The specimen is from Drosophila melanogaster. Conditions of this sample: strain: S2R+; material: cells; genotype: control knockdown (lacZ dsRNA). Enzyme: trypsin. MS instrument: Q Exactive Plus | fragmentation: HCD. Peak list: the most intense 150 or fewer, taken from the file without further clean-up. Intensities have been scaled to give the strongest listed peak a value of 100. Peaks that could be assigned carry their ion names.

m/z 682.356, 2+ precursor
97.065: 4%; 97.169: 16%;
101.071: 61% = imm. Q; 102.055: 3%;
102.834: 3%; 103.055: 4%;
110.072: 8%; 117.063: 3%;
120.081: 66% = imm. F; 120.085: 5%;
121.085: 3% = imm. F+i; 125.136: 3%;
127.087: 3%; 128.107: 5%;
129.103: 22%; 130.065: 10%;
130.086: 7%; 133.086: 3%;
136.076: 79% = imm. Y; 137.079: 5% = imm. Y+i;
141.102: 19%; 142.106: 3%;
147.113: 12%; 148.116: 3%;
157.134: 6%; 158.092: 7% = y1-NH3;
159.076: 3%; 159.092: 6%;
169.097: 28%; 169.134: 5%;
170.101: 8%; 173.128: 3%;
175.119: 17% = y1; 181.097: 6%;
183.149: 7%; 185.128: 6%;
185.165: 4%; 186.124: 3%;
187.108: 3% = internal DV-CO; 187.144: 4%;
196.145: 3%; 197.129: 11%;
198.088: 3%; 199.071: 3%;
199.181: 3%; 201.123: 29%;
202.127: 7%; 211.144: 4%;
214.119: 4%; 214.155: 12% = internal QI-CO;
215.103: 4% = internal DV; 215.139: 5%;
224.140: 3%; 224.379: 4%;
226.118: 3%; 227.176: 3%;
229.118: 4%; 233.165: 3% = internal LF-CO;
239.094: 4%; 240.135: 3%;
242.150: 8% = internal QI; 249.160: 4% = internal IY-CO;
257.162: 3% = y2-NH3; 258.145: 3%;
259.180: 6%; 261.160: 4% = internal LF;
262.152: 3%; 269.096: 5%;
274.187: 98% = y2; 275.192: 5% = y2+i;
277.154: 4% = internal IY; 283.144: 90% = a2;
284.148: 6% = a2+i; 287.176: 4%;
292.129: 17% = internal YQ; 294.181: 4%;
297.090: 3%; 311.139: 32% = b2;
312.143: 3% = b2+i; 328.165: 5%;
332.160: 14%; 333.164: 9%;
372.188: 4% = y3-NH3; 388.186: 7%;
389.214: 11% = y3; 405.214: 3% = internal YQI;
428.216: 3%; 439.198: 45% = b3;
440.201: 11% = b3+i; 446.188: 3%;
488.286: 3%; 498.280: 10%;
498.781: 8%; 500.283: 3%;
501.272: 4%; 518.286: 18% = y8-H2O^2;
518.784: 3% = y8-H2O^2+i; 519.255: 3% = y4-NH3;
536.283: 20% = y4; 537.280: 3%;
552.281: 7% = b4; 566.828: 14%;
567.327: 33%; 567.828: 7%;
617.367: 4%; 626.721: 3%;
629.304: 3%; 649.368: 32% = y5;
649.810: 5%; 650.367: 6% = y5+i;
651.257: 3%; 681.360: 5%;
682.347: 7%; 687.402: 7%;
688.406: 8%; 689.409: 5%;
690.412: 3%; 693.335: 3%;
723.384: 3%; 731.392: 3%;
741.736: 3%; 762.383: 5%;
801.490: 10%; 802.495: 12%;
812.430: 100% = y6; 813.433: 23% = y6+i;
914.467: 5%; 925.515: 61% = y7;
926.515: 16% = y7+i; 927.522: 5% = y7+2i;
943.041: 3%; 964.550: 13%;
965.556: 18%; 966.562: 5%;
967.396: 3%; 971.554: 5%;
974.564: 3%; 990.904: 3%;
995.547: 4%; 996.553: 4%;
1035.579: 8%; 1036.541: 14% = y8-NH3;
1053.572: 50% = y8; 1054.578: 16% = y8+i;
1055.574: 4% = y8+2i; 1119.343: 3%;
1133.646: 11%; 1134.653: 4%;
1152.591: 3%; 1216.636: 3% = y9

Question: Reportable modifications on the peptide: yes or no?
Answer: Negative.

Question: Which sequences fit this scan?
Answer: FYQIYLFDVR (confidence 99%)

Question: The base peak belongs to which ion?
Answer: m/z 812.430 is labelled y6, which refers to the last 6 residues (YLFDVR), charge 1+.

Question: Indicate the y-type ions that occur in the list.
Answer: y1, y2, y3, y4, y5, y6, y7, y8 and y9.

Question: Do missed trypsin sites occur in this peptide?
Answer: None were missed.

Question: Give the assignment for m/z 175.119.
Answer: Ion: y1. m/z: 175.119. Corresponds to the last residue (R), charge 1+.